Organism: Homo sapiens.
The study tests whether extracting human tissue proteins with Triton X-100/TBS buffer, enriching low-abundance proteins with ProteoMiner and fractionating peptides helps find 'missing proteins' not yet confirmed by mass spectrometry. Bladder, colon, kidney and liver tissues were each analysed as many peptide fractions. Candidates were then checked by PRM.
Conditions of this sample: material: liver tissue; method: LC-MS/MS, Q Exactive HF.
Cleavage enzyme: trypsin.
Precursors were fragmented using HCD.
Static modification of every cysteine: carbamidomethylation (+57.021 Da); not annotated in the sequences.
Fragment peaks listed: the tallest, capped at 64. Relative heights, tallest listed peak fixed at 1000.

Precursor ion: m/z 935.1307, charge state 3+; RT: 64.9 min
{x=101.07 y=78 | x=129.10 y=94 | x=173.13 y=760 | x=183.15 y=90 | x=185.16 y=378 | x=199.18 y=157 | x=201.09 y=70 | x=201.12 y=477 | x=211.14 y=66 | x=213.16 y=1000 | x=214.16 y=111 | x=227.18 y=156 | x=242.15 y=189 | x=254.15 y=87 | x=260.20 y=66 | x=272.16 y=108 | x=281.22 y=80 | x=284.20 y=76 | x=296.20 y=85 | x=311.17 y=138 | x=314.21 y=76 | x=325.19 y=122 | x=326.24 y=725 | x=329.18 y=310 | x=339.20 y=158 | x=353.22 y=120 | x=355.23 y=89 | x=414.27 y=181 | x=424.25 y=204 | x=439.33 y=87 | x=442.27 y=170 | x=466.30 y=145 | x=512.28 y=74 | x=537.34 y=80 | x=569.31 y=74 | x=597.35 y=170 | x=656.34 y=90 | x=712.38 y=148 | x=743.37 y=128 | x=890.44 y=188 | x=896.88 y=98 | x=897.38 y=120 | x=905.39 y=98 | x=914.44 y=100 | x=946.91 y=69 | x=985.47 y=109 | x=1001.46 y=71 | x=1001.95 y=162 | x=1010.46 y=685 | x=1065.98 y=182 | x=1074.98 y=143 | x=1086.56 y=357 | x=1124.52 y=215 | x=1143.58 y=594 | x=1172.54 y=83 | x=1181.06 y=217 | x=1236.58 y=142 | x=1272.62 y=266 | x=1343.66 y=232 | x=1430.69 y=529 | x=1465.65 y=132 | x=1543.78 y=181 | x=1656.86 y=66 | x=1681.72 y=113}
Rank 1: TVAGIIVEPIQSEGGDNHASDDFFRK with an M+1 precursor
Estimated confidence: fairly confident
Molecular formula: C122H188N34O42
Calculated monoisotopic mass: 2801.3620 Da
Bonds covered: 15 of 25
Protein: 4-aminobutyrate aminotransferase, mitochondrial (ABAT, P80404)
Location: 286-311
Observed mass: 2802.370 Da (M+1 peak)
Annotated peaks: 213.16 is internal IV, 173.13 is a2+, 326.24 is internal IIV, 1010.46 is y18++, 201.12 is b2+, 185.16 is internal IV-CO, 329.18 is b4+, 1181.06 is y21++, 1124.52 is y20++, 424.25 is b5-H2O+, 242.15 is internal IQ, 1065.98 is y19-H2O++, 414.27 is a5+, 597.35 is y4+, 442.27 is b5+, 1001.95 is y18-NH3++, 339.20 is internal PIQ, 199.18 is internal II-CO, 227.18 is internal II, 712.38 is y5+, 1074.98 is y19++, 1236.58 is y10+, 311.17 is b4-H2O+, 1465.65 is y13+, 897.38 is y16-NH3++ isotope, 1681.72 is y15+, 985.47 is y8+, 272.16 is b3+, 914.44 is y7+, 905.39 is y16++, 896.88 is y16-NH3++, 129.10 is y1-H2O+, 183.15 is internal PI-CO, 355.23 is internal AGII, 254.15 is b3-H2O+, 1172.54 is y21-NH3++, 537.34 is b6-H2O+, 101.07 is Imm-Q, 284.20 is internal GII, 1001.46 is y18-H2O++, 211.14 is internal PI